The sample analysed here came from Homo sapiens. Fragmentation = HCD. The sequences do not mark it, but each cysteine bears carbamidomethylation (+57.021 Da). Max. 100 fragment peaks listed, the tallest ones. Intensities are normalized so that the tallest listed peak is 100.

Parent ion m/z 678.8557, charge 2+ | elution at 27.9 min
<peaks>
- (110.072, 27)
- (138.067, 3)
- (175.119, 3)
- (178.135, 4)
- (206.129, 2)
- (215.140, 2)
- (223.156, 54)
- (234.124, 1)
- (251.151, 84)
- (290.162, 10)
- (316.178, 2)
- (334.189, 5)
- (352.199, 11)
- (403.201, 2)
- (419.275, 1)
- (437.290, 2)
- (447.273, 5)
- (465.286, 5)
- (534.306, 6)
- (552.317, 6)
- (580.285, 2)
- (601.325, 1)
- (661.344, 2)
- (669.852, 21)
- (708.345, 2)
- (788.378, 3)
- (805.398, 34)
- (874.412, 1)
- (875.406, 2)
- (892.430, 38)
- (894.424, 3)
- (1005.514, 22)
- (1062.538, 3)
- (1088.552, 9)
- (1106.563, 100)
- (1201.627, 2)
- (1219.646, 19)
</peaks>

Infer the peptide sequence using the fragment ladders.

The precursor at m/z 678.8557 with charge 2+ has a neutral mass of 1355.697 Da.

y ladder as read from the C-terminus, with water plus a proton (19.018) as the base:
y1 175.119: +156.101 = R
y ion 580.285: +405.166 = a gap that this step does not resolve
y ion 708.345: +128.060 = Q
y ion 805.398: +97.053 = P
y ion 892.430: +87.032 = S
y ion 1005.514: +113.084 = L/I
y ion 1106.563: +101.049 = T
y ion 1219.646: +113.083 = L/I
What remains between the final y ion and the whole peptide (MH+)? 137.06 = H

Stepping through the b ions from the N-terminus, beginning from a proton (1.007):
b2 251.151: +250.144 = a gap that may be H + L/I (this step gives no order)
b3 352.199: +101.048 = T
b4 465.286: +113.087 = L/I
b5 552.317: +87.031 = S

Reading, N- to C-terminus: HLTLSPQ[405.166 Da]R (unresolved stretches are given as masses). Each L may be isoleucine.

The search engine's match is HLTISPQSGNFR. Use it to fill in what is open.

405.166: SGNF, 405.165 by calculation
The peptide's calculated mass is 1355.695 Da.

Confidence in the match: 0.99
Ions assigned: H immonium 110.072 | y1 175.119 | int(LT) 215.140 | a2 223.156 | b2 251.151 | b3-H2O 334.189 | b3 352.199 | y7(2+) 403.201 | a4 437.290 | b4-H2O 447.273 | b4 465.286 | b5-H2O 534.306 | b5 552.317 | y5 580.285 | y11-H2O(2+) 601.325 | parent-H2O(2+) 669.852 | y6 708.345 | y7-NH3 788.378 | y7 805.398 | y8-H2O 874.412 | y8-NH3 875.406 | y8 892.430 | y9 1005.514 | y10-H2O 1088.552 | y10 1106.563 | y11-H2O 1201.627 | y11 1219.646